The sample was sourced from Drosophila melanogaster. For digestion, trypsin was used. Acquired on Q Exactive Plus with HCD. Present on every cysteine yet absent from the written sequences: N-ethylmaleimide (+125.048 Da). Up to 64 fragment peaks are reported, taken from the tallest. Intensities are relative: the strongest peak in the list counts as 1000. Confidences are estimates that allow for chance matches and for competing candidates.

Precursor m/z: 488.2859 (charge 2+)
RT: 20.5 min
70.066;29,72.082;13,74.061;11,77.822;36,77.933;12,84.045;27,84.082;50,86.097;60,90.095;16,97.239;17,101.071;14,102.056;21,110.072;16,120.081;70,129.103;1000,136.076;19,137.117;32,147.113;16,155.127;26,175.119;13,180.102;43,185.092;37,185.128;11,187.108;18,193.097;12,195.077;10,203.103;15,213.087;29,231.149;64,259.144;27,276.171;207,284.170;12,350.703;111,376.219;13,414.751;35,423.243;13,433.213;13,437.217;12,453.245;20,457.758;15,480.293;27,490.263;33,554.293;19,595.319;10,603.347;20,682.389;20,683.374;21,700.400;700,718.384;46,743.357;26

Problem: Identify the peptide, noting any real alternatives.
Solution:
1. FKPLNQTK (99%)

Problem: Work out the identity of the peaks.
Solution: 70.066 (imm P) | 74.061 (imm T) | 84.045 (imm Q-NH3) | 84.082 (imm K-NH3) | 86.097 (imm L/I) | 101.071 (imm Q) | 120.081 (imm F) | 129.103 (y1-H2O) | 147.113 (y1) | 259.144 (b2-NH3) | 276.171 (b2) | 350.703 (y6²⁺) | 376.219 (y3) | 414.751 (y7²⁺) | 453.245 (internal PLNQ) | 490.263 (y4) | 554.293 (internal PLNQT) | 603.347 (y5) | 682.389 (y6-H2O) | 683.374 (y6-NH3) | 700.400 (y6)

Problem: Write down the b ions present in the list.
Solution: b2.

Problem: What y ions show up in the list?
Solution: y1, y3, y4, y5, y6 and y7.

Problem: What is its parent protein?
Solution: Phenylalanine--tRNA ligase beta subunit (beta-PheRS, Q9VCA5), residues 183 to 190.